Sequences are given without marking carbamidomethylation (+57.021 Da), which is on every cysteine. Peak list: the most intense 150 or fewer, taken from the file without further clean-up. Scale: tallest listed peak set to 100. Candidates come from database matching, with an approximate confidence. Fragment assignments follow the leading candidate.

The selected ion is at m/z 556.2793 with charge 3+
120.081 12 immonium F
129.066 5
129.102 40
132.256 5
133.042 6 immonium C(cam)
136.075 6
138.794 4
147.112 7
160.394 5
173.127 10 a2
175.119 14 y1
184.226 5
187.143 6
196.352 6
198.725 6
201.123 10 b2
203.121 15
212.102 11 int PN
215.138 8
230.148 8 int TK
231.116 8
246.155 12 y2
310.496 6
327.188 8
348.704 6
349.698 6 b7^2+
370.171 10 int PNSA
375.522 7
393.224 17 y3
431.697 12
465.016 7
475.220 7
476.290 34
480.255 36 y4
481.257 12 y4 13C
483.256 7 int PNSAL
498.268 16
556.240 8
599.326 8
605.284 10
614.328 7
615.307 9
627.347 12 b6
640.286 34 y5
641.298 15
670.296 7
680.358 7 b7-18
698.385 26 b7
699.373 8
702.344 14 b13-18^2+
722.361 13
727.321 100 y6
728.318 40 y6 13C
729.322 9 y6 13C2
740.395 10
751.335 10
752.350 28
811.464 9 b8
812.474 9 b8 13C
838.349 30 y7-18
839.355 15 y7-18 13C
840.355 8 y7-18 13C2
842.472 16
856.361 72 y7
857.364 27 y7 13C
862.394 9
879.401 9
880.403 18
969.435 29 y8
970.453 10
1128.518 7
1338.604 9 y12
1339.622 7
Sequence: VTKPNSALESCSFAR
ID confidence: high, 99%
Share of listed intensity explained: 59%; Cleavages seen: 11 of 14; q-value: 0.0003; Protein: Ran GTPase-activating protein 1 (RANGAP1, P46060); Location: 563-577; Observed mass: 1665.816 Da; Specificity: one end was not made by the enzyme; Order not fixed by the main ion series: V1-T2, P4-S6

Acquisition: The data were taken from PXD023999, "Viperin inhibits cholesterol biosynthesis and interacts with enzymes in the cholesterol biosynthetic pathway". The sample comes from Homo sapiens. The study asks how the antiviral protein viperin affects cholesterol biosynthesis and which proteins it binds. FLAG-tagged viperin or empty vector was expressed in HEK293T cells, and anti-FLAG immunoprecipitates were analysed by label-free proteomics in triplicate to define the viperin interactome. Conditions of this sample: strain: HEK293T; material: cells; genotype: 3x-FLAG-viperin overexpression; treatment: anti-FLAG pull-down; extract: anti-FLAG immunoprecipitation. enzyme=trypsin. The instrument in this experiment was Orbitrap Fusion; ions were fragmented by HCD.